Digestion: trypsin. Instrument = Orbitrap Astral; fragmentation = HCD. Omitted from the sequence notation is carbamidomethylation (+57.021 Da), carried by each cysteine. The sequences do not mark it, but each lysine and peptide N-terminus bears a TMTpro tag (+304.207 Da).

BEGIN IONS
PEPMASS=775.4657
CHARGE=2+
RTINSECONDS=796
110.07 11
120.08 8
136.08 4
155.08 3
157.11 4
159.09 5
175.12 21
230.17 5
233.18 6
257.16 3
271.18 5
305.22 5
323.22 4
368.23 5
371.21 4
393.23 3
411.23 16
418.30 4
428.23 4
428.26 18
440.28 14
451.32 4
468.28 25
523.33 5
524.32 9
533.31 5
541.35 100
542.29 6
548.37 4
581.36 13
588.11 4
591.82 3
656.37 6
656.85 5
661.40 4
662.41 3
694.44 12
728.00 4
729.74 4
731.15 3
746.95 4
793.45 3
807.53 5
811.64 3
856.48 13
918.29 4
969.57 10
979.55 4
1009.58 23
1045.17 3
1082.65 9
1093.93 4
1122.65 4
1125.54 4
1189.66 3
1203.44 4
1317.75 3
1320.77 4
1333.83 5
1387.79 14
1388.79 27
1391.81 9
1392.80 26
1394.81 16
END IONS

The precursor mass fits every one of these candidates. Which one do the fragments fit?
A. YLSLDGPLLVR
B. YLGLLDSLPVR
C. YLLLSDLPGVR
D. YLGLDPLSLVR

Candidate C. b and y ion matches: 5 for A, 5 for B, 14 for C and 5 for D.

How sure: almost certain
Ion assignments: Y immonium 136.08, int PG 155.08, y1-H2O 157.11, y1 175.12, y2-NH3 257.16, y5^2 271.18, y4-NH3 411.23, y4 428.26, a1 440.28, b1 468.28, y5-NH3 524.32, y10-NH3^2 533.31, y5 541.35, b2 581.36, y6 656.37, b3 694.44, b4 807.53, y8 856.48, y9 969.57, b6 1009.58, y10 1082.65, b7 1122.65